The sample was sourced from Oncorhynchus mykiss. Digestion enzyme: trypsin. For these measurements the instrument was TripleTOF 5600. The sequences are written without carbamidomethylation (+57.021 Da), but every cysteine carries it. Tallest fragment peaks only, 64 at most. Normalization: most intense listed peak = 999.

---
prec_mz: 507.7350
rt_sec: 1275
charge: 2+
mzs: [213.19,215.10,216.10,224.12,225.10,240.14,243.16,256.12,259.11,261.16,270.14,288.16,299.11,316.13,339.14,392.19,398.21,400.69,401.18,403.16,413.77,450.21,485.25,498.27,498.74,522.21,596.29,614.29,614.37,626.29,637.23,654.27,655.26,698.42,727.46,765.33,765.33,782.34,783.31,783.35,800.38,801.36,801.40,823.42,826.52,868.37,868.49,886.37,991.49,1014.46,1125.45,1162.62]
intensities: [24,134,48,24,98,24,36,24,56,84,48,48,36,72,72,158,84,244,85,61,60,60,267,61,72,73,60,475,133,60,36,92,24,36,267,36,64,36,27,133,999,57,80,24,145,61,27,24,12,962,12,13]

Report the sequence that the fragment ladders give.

The 2+ precursor ion, m/z 507.7350, has neutral mass 1013.455 Da.

y ladder from the C-terminus, baseline water + proton = 19.018:
y2 261.16: +242.14 = a gap that fits E + L/I, or K + N (order open)
y3 398.21: +137.05 = H
y4 485.25: +87.04 = S
y5 614.29: +129.04 = E
y6 800.38: +186.09 = W
How far from the last y ion to MH+? 214.08 = a gap that fits D + V (order open)

b ladder from the N-terminus, baseline proton = 1.007:
b2 215.10: +214.09 = a gap that fits D + V (order open)
b3 401.18: +186.08 = W
b ion 868.37: +467.19 = an unresolved gap
What remains between the final b ion and the whole peptide (MH+, less water)? 128.08 = K

From b 868.37, y 261.16 and the neutral mass: 114.06 = N

The steps fix (214.09 Da)WESHNK, where a mass stands for residues that they leave open.

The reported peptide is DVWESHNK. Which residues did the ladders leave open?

- DV: calculated 214.095, observed 214.09
Total: 1013.457 Da calculated, 1013.455 Da from the precursor.

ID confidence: 0.99
Assigned peaks: y2 = 261.16, y3 = 398.21, y4 = 485.25, y5 = 614.29, y6 = 800.38, y6(2+) = 400.69, b2 = 215.10, b3 = 401.18, b7 = 868.37, y5-18 = 596.29, y6-18 = 782.34, y6-17 = 783.35, prec-18(2+) = 498.74, prec = 1014.46, int SH = 225.10, int WE = 316.13